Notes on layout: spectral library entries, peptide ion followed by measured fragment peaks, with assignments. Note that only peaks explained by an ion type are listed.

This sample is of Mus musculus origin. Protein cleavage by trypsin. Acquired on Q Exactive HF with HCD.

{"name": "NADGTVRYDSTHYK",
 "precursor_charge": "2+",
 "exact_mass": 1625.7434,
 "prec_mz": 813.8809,
 "MZ": [110.071, 129.103, 130.086, 136.076, 147.113, 158.092, 186.088, 301.128, 310.176, 447.239, 635.316, 650.291, 659.293, 663.825, 740.826, 750.341, 804.882, 805.372, 992.437, 1162.515, 1180.514, 1317.572],
 "i": [1000, 122, 63, 59, 102, 85, 83, 102, 595, 84, 115, 149, 274, 645, 253, 126, 103, 347, 318, 153, 565, 351],
 "ion": ["Imm-H", "y1-H2O", "y1-NH3", "Imm-Y", "y1", "a2", "b2", "int. HY", "y2", "y3", "y5", "b12-H2O++", "b12++", "y11++", "b13++", "y6", "parent-H2O++", "parent-NH3++", "b9", "b11-H2O", "b11", "b12"]}
How sure: very strong

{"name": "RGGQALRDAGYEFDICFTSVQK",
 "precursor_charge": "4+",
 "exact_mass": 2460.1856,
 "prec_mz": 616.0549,
 "MZ": [102.055, 120.081, 129.102, 130.086, 136.076, 147.113, 201.123, 217.102, 229.118, 257.160, 258.144, 263.103, 275.171, 427.732, 461.270, 491.763, 562.321, 573.295, 637.816, 709.389, 711.351, 760.353, 768.865, 812.398, 825.407, 876.909, 877.413, 1040.506],
 "i": [101, 504, 101, 65, 133, 148, 781, 35, 291, 40, 70, 98, 65, 101, 84, 109, 127, 223, 588, 163, 99, 63, 1000, 331, 38, 42, 70, 37],
 "ion": ["Imm-E", "Imm-F", "y1-H2O", "y1-NH3", "Imm-Y", "y1", "int. DI-CO", "int. IC", "int. DI", "y2-H2O", "y2-NH3", "int. FD", "y2", "b8++", "y4", "b10++", "y5", "b11++", "b12++", "y6", "b13++", "b14-NH3++", "b14++", "y7", "b15++", "b16++", "b16++ isotope", "y9"]}
How sure: very strong

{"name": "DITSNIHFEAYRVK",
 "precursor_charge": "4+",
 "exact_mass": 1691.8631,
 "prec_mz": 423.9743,
 "MZ": [102.056, 110.072, 120.081, 129.102, 130.086, 136.076, 147.113, 161.092, 171.077, 189.087, 197.129, 201.123, 202.083, 215.139, 229.118, 251.151, 285.135, 452.224, 525.281, 565.348, 581.824, 630.337, 636.385, 638.844, 644.328, 673.852, 682.361, 765.426, 912.495, 1049.562],
 "i": [98, 249, 203, 166, 116, 55, 168, 144, 29, 72, 43, 1000, 75, 33, 77, 47, 41, 43, 280, 64, 58, 33, 109, 122, 31, 51, 252, 160, 249, 97],
 "ion": ["Imm-E", "Imm-H", "Imm-F", "y1-H2O", "y1-NH3", "Imm-Y", "y1", "int. TS-CO", "int. TS-H2O", "int. TS", "int. IT-H2O", "a2", "int. SN", "int. IT", "b2", "int. IH", "int. HF", "int. SNIH", "y8++", "y4", "y9++", "y10-NH3++", "y5", "y10++", "b6", "y11-NH3++", "y11++", "y6", "y7", "y8"]}
How sure: very strong